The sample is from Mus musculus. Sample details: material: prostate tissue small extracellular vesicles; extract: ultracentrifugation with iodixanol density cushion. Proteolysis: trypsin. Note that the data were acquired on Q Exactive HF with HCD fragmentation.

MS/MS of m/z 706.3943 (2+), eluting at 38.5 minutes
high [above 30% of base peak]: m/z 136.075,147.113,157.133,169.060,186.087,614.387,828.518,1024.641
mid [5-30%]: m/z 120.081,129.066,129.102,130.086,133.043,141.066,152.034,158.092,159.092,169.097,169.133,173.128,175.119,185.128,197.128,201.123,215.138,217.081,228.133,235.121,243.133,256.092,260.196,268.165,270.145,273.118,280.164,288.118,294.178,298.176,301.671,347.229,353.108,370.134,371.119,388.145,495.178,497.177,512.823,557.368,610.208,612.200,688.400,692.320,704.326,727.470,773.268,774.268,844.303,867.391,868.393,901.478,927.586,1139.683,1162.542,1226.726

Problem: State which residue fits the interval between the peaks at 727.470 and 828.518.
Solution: The spacing comes out at 101.048. That corresponds to threonine (T), residue mass 101.048.

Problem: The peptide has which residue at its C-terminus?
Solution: That is lysine (K).

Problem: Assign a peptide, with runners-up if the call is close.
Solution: GQSDPVTIGPLTVK
Probability correct: 99%

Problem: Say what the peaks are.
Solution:
129.10 y1-H2O
130.09 y1-NH3
147.11 y1
158.09 a2
169.06 b2-NH3
169.13 internal PV-CO
173.13 internal VT-CO
186.09 b2
197.13 internal PV
201.12 internal VT
215.14 internal TI
256.09 b3-NH3
268.17 internal IGP
273.12 b3
280.16 internal PVT-H2O
298.18 internal PVT
347.23 y3
370.13 b4-H2O
371.12 b4-NH3
388.15 b4
512.82 y10++
557.37 y5
614.39 y6
727.47 y7
828.52 y8
927.59 y9
1024.64 y10

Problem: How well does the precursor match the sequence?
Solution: Since the calculated m/z is 706.3932, the error works out to +1.6 ppm.